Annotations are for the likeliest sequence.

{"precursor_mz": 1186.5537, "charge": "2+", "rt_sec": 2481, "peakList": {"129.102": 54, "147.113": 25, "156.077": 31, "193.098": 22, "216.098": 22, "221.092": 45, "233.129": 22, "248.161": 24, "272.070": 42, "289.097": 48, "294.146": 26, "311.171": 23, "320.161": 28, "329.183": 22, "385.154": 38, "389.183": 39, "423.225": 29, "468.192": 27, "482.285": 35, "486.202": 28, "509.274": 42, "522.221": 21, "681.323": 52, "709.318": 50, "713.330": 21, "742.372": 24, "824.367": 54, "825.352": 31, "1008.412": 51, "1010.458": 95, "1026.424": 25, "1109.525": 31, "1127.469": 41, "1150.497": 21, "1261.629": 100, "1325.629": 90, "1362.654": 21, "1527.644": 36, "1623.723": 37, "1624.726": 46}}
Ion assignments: 147.113 y1; 248.161 y2; 509.274 y4; 681.323 y6; 1010.458 y8; 1109.525 y9; 1623.723 y14; 221.092 b2; 320.161 b3; 522.221 b5; 1150.497 b11; 1362.654 b13; 129.102 y1-18; 389.183 b4-18; 193.098 a2; 1624.726 y14 isotope
Ranking:
1) GYVSDVKGDNDLVWE(me)GDNFTK [0.90]
Modifications: methylation on E15 | Calculated mass: 2371.0968 Da | Share of listed intensity explained: 40% | Cleavages seen: 11 of 20 | Neutral mass: 2371.093 Da | Stretches of unproven order: G1-Y2, S4-D5, V6-K7, G8-D11, W14-E15, G16-D17, N18-F19

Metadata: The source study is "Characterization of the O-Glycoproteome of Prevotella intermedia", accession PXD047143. Species sampled: Prevotella intermedia ATCC 25611 = DSM 20706. Sample conditions: strain: ATCC 25611. Digestion protease: trypsin. Recorded on Orbitrap Fusion Lumos.